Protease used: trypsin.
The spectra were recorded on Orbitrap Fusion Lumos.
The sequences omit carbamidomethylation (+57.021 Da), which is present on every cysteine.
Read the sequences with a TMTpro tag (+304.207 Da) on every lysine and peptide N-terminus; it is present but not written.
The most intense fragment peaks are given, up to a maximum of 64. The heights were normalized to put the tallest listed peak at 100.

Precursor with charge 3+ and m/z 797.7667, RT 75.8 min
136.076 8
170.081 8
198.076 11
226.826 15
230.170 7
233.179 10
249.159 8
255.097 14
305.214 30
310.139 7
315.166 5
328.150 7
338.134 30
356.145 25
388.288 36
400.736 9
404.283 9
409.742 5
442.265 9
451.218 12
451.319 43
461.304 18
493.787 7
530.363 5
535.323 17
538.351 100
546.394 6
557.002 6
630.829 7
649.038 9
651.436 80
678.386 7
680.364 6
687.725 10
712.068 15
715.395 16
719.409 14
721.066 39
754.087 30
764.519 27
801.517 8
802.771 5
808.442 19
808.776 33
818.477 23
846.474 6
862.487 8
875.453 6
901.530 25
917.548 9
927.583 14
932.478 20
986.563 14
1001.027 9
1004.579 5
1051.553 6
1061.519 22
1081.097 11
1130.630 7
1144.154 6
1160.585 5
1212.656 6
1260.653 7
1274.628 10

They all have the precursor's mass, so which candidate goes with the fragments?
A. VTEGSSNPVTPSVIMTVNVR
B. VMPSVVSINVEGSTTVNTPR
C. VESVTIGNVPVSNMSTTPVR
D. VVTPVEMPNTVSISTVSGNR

Best fit: B
Matched b and y fragment ions: 1 for A, 11 for B, 1 for C and 1 for D.

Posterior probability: 99%
Fragment ions:
305.214: cleaved tag
404.283: b1
535.323: b2
719.409: b4
818.477: b5
875.453: y8
917.548: b6
932.478: y9
986.563: b7-18
1004.579: b7
1061.519: y10
1160.585: y11
1274.628: y12